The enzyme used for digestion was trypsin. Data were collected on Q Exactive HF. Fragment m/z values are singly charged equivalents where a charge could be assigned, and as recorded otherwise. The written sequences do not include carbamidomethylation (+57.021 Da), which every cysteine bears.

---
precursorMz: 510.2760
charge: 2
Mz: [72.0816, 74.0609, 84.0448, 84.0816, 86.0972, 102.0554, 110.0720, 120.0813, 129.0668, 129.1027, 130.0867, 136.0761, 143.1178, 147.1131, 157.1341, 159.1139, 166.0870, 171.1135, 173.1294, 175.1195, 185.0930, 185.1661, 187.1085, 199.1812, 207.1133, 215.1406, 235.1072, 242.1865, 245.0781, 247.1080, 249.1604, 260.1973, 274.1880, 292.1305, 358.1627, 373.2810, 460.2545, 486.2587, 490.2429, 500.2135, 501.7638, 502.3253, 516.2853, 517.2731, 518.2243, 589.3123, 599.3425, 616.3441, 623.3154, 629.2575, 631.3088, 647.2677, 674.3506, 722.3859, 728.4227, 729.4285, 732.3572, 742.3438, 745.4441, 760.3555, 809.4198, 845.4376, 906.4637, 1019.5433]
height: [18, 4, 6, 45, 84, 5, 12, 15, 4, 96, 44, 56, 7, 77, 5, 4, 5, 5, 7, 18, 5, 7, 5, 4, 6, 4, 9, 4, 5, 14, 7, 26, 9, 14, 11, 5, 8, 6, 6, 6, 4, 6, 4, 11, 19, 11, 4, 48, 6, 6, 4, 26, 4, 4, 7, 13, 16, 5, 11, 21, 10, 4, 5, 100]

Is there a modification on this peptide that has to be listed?
Yes, this peptide has cyclisation to pyroglutamate on the N-terminus.

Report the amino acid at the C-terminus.
K = lysine.

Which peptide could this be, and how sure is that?
[Gln->pyro-Glu]-QYKDEILK 0.98

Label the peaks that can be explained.
* 1019.5433 = precursor
* 129.1027 = y1-H2O
* 86.0972 = immonium L/I
* 147.1131 = y1
* 136.0761 = immonium Y
* 84.0816 = immonium K-NH3
* 130.0867 = y1-NH3
* 260.1973 = y2
* 647.2677 = b5
* 760.3555 = b6
* 518.2243 = b4
* 732.3572 = a6
* 247.1080 = a2
* 358.1627 = internal DEI
* 745.4441 = y6
* 728.4227 = y6-NH3
* 629.2575 = b5-H2O
* 502.3253 = y4
* 500.2135 = b4-H2O
* 84.0448 = a1
* 486.2587 = internal KDEI
* 373.2810 = y3
* 102.0554 = immonium E
* 245.0781 = internal DE
* 742.3438 = b6-H2O
* 501.7638 = precursor-NH3^2
* 599.3425 = y5-H2O
* 242.1865 = y2-H2O

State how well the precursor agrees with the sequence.
Using the theoretical m/z of 510.2740, one obtains an error of +3.9 ppm.

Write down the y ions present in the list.
y1, y2, y3, y4 and y6.

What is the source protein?
dihydrolipoyllysine-residue succinyltransferase (SMACR_08326, A0A8S8ZL88), residues 229 to 236.